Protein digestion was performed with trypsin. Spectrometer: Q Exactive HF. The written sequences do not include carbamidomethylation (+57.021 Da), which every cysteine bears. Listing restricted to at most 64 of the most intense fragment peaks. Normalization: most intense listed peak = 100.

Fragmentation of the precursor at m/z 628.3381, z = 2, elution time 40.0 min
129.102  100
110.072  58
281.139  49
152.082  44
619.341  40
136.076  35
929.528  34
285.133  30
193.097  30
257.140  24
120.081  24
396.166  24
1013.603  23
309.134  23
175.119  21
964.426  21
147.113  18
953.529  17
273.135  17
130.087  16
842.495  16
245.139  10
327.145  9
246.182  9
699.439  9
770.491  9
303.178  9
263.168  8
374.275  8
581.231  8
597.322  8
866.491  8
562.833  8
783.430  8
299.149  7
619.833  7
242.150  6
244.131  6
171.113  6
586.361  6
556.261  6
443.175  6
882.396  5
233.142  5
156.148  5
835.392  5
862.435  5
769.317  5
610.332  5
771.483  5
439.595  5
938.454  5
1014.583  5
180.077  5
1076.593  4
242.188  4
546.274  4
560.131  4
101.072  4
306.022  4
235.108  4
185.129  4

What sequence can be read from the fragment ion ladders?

In neutral form, the 2+ precursor at m/z 628.3381 has a mass of 1254.662 Da.

y ions in order from the C-terminus, measured from water plus a proton (19.018):
y1 147.113: +128.095 = K
y2 246.182: +99.069 = V
y3 374.275: +128.093 = K
y? 842.495: +468.220 = an unassigned stretch
y? 929.528: +87.033 = S
y? 1076.593: +147.065 = F
Remainder from the last y ion to MH+: 179.08 = H with the terminal +42.01

For the b series, read from the N-terminus and start from a proton (1.007):
b1 180.077: +179.070 = H with the terminal +42.01
b2 327.145: +147.068 = F
b? 769.317: +442.172 = an unassigned stretch
b? 882.396: +113.079 = L/I
Taking water and the last b ion from MH+ leaves 355.26 = an unassigned stretch

The complement of y 842.495 lies 355.14 from b 769.317: an unassigned stretch

What the steps support is [Acetyl]-HFS<355.14>LKVK; they leave the rest open. I and L are not distinguished.

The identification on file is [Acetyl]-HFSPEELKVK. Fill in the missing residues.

The gap of 355.14 is PEE, calculated 355.138.
Total: 1254.661 Da calculated, 1254.662 Da from the precursor.

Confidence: highly likely, 85%
Ions assigned:
110.072  immonium H
120.081  immonium F
129.102  y1-H2O+
130.087  y1-NH3+
147.113  y1+
152.082  a1+
180.077  b1+
246.182  y2+
299.149  a2+
309.134  b2-H2O+
327.145  b2+
374.275  y3+
396.166  b3-H2O+
443.175  internal SPEE
546.274  b9-H2O++
597.322  internal PEELK
619.341  p-H2O++
619.833  p-NH3++
769.317  b6+
842.495  y7+
882.396  b7+
929.528  y8+
1076.593  y9+